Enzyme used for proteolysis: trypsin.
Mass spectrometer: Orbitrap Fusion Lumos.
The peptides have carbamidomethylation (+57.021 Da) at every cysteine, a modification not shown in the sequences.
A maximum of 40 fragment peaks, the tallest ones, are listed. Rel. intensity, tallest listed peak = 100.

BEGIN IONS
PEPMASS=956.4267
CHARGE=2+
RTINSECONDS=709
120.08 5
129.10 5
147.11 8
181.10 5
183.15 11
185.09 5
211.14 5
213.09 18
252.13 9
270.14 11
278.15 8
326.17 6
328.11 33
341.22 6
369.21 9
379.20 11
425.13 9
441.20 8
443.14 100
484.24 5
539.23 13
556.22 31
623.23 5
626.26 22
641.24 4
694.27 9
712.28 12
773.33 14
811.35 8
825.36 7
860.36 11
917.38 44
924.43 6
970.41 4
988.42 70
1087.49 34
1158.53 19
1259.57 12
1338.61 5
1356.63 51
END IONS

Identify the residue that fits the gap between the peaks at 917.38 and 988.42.
Spacing 71.04 -> alanine (A), residue mass 71.04.

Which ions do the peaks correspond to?
147.11  y1
278.15  y2
379.20  y3
539.23  y4
626.26  y5
773.33  y6
860.36  y7
917.38  y8
988.42  y9
1087.49  y10
1158.53  y11
1259.57  y12
1356.63  y13
211.14  b2
326.17  b3
441.20  b4
556.22  b5
825.36  b8
924.43  b9
129.10  y1-H2O
970.41  y9-H2O
1338.61  y13-H2O
183.15  a2
185.09  int PD-CO
213.09  int PD
252.13  int PTA-H2O
270.14  int PTA
328.11  int PDD
369.21  int PTAV
443.14  int PDDD
641.24  int PDDDPT
120.08  immonium F

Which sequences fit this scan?
LPDDDPTAVAGSFSCTMK
Posterior probability: 99%

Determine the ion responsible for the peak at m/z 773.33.
Assignment for m/z 773.33: y6, i.e. the last 6 residues (FSCTMK), charge 1+.